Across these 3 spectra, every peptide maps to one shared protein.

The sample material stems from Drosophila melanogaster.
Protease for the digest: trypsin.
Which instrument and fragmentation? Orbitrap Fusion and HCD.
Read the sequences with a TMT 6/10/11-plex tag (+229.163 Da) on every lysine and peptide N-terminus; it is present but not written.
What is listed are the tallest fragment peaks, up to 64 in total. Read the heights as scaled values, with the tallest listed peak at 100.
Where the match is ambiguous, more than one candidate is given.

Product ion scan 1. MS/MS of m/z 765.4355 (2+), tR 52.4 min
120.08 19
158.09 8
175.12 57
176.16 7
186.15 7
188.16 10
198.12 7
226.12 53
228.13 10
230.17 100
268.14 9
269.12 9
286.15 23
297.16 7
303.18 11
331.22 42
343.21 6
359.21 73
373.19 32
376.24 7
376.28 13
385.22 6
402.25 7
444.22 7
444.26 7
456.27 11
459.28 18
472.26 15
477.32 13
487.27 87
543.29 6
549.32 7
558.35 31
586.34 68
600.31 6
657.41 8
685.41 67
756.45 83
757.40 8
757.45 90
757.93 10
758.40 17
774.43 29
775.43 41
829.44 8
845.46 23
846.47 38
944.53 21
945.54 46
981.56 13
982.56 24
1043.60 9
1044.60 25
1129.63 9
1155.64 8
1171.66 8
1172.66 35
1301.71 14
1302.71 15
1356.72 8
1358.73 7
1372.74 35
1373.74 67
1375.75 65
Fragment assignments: 120.08 (Imm-F); 158.09 (y1-NH3); 175.12 (y1); 198.12 (internal PQ-CO); 226.12 (internal PQ); 228.13 (internal QV); 230.17 (cleaved tag); 286.15 (y2-NH3); 297.16 (internal APQ); 303.18 (y2); 331.22 (a1); 359.21 (b1); 373.19 (internal PQF); 385.22 (y3-NH3); 402.25 (y3); 444.22 (internal APQF); 459.28 (a2); 472.26 (internal PQFV); 487.27 (b2); 549.32 (y4); 558.35 (a3); 586.34 (b3); 600.31 (internal PQFVQ); 657.41 (a4); 685.41 (b4); 756.45 (b5); 757.40 (y6-NH3); 774.43 (y6); 845.46 (y7); 944.53 (y8); 981.56 (b7); 1043.60 (y9); 1171.66 (y10)
Likeliest peptide: EQVVAPQFVQR
Confidence: 99%

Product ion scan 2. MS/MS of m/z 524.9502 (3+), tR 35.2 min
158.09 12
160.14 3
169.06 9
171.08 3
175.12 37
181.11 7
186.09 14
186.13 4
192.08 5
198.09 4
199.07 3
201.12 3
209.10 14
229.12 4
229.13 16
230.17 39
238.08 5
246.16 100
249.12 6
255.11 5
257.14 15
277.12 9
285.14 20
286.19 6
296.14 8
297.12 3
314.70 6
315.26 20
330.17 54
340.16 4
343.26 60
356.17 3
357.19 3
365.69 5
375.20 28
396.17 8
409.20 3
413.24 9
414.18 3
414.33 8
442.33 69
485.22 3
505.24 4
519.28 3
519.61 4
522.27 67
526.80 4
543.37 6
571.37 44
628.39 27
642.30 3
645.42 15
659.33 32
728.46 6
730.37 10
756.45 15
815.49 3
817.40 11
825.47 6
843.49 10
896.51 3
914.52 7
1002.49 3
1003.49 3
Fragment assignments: 158.09 (y1-NH3); 175.12 (y1); 181.11 (internal AH-CO); 186.09 (internal GQ); 201.12 (internal VE-CO); 209.10 (internal AH); 229.12 (internal VE); 229.13 (y2-NH3); 230.17 (cleaved tag); 246.16 (y2); 249.12 (internal FE-CO); 257.14 (internal HF-CO); 277.12 (internal FE); 285.14 (internal HF); 296.14 (internal SAH); 315.26 (a1); 330.17 (y5^2); 343.26 (b1); 356.17 (internal AHF); 357.19 (y3-H2O); 365.69 (y6^2); 375.20 (y3); 396.17 (internal HFE-H2O); 409.20 (y7^2); 414.18 (internal HFE); 414.33 (a2); 442.33 (b2); 485.22 (internal AHFE); 505.24 (y4-NH3); 519.28 (parent-NH3^3); 519.61 (parent-NH3^3 13C); 522.27 (y4); 543.37 (a3); 571.37 (b3); 628.39 (b4); 642.30 (y5-NH3); 659.33 (y5); 728.46 (a5); 730.37 (y6); 756.45 (b5); 815.49 (a6); 817.40 (y7); 825.47 (b6-H2O); 843.49 (b6); 896.51 (b7-H2O); 914.52 (b7); 1002.49 (y9); 1003.49 (y9 13C)
Likeliest peptide: LVEGQSAHFEAR
Confidence: 99%

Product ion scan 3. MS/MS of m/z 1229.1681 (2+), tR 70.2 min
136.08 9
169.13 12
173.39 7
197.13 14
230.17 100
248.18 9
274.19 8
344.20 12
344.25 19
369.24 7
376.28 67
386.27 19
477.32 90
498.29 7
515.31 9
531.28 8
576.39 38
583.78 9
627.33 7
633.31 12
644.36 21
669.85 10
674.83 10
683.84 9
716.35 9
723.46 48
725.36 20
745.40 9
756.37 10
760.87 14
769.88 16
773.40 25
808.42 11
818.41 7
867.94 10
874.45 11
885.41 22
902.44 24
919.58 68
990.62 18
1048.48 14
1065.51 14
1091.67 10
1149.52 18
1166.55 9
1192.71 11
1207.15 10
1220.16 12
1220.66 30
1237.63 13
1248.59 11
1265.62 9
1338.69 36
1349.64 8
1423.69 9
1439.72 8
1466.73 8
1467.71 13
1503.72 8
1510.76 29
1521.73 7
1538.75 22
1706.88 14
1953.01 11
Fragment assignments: 136.08 (Imm-Y); 169.13 (internal PV-CO); 197.13 (internal PV); 230.17 (cleaved tag); 344.20 (internal PVF); 376.28 (y1); 386.27 (b1); 477.32 (y2); 498.29 (b2-NH3); 515.31 (b2); 576.39 (y3); 627.33 (b3-NH3); 633.31 (b8^2); 644.36 (b3); 674.83 (b9-H2O^2); 683.84 (b9^2); 723.46 (y4); 725.36 (b10-H2O^2); 745.40 (a4); 756.37 (b4-NH3); 760.87 (b11-H2O^2); 769.88 (b11^2); 773.40 (b4); 818.41 (b12^2); 867.94 (b13^2); 874.45 (a5); 885.41 (b5-NH3); 902.44 (b5); 919.58 (y6); 990.62 (y7); 1048.48 (b6-NH3); 1065.51 (b6); 1091.67 (y8); 1149.52 (b7-NH3); 1166.55 (b7); 1192.71 (y9); 1220.16 (parent-H2O^2); 1220.66 (parent-NH3^2); 1237.63 (a8); 1248.59 (b8-NH3); 1265.62 (b8); 1349.64 (b9-NH3); 1439.72 (a10); 1467.71 (b10); 1510.76 (a11); 1521.73 (b11-NH3); 1538.75 (b11)
Likeliest peptide: REEEEYTVTTAPVFVTK
Confidence: 99%

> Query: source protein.
Titin (sls, Q9I7U4).